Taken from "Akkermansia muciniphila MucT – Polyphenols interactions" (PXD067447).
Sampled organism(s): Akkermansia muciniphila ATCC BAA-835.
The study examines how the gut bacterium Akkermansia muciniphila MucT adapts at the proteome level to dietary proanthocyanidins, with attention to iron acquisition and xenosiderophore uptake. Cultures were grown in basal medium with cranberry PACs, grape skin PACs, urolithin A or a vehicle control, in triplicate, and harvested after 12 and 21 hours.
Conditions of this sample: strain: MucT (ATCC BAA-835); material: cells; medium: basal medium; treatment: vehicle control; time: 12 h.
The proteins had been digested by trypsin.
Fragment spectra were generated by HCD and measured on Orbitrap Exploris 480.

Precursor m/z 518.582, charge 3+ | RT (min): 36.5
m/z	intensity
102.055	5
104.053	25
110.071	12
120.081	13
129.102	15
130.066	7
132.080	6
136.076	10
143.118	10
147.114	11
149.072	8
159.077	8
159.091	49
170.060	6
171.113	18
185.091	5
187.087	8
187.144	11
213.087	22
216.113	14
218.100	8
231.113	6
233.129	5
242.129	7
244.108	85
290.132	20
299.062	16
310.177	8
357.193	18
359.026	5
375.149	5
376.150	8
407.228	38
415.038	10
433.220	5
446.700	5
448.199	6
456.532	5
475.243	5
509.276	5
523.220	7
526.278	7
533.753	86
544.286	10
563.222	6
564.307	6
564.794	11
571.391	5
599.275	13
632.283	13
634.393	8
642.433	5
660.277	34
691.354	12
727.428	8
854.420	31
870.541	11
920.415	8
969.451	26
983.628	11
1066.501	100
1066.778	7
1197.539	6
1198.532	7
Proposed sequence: IGWMPDYFHPYK (0.99)
Modified residues: none; Intensity explained: 73%; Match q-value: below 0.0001; Residues the ladder does not order: I1-G2
Ions assigned:
ion	m/z
imm. M	104.05
imm. H	110.07
imm. F	120.08
y(1)-H2O	129.10
imm. Y	136.08
a(2)	143.12
y(1)	147.11
imm. W	159.09
b(2)	171.11
PD-CO internal	185.09
PD internal	213.09
GW-CO internal	216.11
GW internal	244.11
y(2)	310.18
b(3)	357.19
GWM internal	375.15
PDY internal	376.15
y(3)	407.23
YFH internal	448.20
PDYF internal	523.22
y(4)-H2O	526.28
y(8) 2+	533.75
y(4)	544.29
DYFH internal	563.22
y(9) 2+	599.28
PDYFH internal	660.28
y(5)	691.35
y(6)	854.42
y(7)	969.45
y(8)	1066.50
y(9)	1197.54